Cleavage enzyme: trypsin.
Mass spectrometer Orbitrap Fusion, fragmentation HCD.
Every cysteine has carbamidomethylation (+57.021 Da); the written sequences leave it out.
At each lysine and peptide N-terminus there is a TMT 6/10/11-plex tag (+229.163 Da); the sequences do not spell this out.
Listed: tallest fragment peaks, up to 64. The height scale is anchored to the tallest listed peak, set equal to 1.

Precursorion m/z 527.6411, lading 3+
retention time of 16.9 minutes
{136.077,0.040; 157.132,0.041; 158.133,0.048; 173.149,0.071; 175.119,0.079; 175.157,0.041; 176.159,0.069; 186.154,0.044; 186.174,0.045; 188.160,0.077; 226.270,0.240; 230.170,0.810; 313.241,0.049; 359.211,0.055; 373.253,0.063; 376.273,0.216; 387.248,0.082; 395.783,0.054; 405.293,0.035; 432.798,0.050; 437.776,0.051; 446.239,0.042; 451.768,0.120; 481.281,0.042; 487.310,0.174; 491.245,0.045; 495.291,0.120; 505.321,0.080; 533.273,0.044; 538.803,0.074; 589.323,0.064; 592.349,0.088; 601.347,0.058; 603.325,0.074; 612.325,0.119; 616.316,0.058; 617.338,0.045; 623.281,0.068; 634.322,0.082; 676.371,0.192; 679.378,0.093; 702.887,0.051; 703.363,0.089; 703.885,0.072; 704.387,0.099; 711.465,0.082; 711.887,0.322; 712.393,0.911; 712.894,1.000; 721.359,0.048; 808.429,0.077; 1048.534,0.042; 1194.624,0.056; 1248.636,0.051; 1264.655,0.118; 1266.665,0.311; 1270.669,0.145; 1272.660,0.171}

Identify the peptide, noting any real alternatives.
  GKEESSEK (very strong, 99%)

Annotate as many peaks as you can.
230.170 tag ion, 376.273 y1, 487.310 y2-18, 451.768 b4^2, 495.291 b5^2, 679.378 y4, 592.349 y3, 387.248 b3^2, 505.321 y2, 808.429 y5, 603.325 b7^2, 538.803 b6^2

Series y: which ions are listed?
y1, y2, y3, y4 and y5.

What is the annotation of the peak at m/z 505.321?
Identity of m/z 505.321: y2 - the last 2 residues (EK), charge 1+.

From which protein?
Centrosome and spindle pole-associated protein 1 (CSPP1, Q1MSJ5), residues 189 to 196.

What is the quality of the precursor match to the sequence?
-0.7 ppm, based on a calculated m/z of 527.6415.